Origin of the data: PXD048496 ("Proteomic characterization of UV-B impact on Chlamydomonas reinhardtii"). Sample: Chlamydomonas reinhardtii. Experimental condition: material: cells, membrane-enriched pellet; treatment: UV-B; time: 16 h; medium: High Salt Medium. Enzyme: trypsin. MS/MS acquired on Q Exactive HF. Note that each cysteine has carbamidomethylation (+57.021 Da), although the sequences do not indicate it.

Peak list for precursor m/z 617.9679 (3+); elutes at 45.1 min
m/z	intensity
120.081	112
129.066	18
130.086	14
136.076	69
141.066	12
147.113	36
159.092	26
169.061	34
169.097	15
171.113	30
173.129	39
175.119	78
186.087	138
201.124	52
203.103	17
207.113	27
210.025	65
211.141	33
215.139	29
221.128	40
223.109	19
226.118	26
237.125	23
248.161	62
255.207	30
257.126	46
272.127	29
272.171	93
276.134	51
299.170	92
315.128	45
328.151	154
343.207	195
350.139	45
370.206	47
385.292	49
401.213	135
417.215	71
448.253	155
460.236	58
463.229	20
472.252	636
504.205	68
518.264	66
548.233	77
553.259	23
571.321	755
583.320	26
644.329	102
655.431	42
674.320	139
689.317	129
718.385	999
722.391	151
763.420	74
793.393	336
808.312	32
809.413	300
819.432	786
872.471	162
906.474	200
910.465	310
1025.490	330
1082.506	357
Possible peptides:
1. ANLYADAGADATFVEAPR (secure)
Calculated mass: 1850.8799 Da; Precursor error: +1.1 ppm; Intensity explained: 52%; Cleavages seen: 9 of 17; Protein match: Uncharacterized protein (CHLRE_03g200250v5, A8IXQ5); Location: 210-227; Species: Chlamydomonas reinhardtii; Residues the ladder does not order: A1-N2, Y4-A11
Identified fragments: y1 +R = 175.119, y2 +P = 272.171, y3 +A = 343.207, y4 +E = 472.252, y5 +V = 571.321, y6 +F = 718.385, y7 +T = 819.432, b2 +AN = 186.087, b3 +L = 299.170, y7-H2O++ = 401.213, y8-H2O = 872.471, b2-NH3 = 169.061, internal AG = 129.066, internal AP = 169.097, internal ADAG = 315.128, immonium F = 120.081, immonium Y = 136.076